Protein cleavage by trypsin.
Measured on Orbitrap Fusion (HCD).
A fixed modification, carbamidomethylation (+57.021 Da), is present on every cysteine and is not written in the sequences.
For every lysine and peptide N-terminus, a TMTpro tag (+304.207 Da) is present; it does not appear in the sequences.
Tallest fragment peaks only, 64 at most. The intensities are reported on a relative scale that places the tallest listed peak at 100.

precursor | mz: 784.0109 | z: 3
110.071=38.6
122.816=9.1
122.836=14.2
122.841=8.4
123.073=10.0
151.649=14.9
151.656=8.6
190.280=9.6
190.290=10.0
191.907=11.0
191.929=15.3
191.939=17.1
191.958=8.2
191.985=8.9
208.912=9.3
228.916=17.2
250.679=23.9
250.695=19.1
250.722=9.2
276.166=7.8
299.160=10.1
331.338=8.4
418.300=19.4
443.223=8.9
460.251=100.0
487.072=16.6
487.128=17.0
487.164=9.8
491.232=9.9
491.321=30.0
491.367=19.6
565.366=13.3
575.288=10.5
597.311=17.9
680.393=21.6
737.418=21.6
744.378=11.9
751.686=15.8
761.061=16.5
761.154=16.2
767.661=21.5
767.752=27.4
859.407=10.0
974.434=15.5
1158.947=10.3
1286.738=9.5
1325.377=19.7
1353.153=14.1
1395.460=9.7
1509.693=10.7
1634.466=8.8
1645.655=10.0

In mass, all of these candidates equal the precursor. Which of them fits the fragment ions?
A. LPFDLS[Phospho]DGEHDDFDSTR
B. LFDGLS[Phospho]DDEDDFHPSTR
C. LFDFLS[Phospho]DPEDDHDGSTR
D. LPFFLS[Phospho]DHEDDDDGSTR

Option B. Per candidate, the matched b and y ions number 2 for A, 11 for B, 4 for C and 2 for D.

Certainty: 0.99
Peak identities:
110.071 Imm-H
276.166 y2
299.160 y5^2+
418.300 b1
443.223 y4-NH3
460.251 y4
565.366 b2
597.311 y5
680.393 b3
737.418 b4
744.378 y6
859.407 y7
974.434 y8